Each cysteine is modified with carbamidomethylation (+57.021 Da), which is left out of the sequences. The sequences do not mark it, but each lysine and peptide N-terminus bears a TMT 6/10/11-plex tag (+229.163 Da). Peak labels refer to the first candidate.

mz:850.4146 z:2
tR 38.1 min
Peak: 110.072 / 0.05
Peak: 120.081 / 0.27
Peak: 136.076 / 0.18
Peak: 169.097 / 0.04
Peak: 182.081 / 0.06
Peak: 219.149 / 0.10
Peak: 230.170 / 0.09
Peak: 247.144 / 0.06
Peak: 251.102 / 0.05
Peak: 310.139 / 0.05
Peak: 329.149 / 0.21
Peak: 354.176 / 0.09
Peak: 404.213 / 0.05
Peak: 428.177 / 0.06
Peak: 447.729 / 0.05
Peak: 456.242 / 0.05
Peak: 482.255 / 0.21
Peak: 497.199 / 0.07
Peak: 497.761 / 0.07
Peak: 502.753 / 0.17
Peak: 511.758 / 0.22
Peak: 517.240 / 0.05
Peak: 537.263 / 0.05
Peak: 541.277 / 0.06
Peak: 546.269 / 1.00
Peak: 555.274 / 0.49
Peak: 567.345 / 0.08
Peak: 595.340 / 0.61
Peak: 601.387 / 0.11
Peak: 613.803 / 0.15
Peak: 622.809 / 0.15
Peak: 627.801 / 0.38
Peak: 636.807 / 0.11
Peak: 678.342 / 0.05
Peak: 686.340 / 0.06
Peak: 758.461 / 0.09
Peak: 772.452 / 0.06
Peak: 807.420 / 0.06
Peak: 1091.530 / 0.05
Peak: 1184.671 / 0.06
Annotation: y1 +Y 182.081, y2 +F 329.149, b2 +DH 482.255, b3 +I 595.340, b5 +PD 807.420, b6^2 +S 447.729, b7^2 +Q 511.758, b8^2 +S 555.274, b9^2 +Y 636.807, b10^2 +V 686.340, b7-H2O^2 502.753, b8-H2O 1091.530, b8-H2O^2 546.269, b9-H2O^2 627.801, a3 567.345, int VF-CO 219.149, int VF 247.144, int SY 251.102, int PDSQ 428.177, immonium H 110.072, immonium F 120.081, immonium Y 136.076, intact tag 230.170
Putative peptide: DHIPDSQSYVFY
Posterior probability: 99%
Calculated monoisotopic mass: 1698.8092 Da
Precursor error: +3.2 ppm
Matched intensity: 79%
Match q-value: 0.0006
Source protein: Disulfide reductase (DQK91_21720, A0A6P1ZBR9)
Precursor neutral mass: 1698.815 Da
Termini: one end was not made by the enzyme
Stretches of unproven order: D1-H2, P4-D5

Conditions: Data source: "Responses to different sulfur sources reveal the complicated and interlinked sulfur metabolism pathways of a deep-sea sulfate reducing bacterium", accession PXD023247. Organism: Oceanidesulfovibrio marinus. Recorded for this sample: run type: fraction series; strain: CS1; material: cells. The protease here was trypsin. MS/MS on Q Exactive Plus, fragmentation by HCD.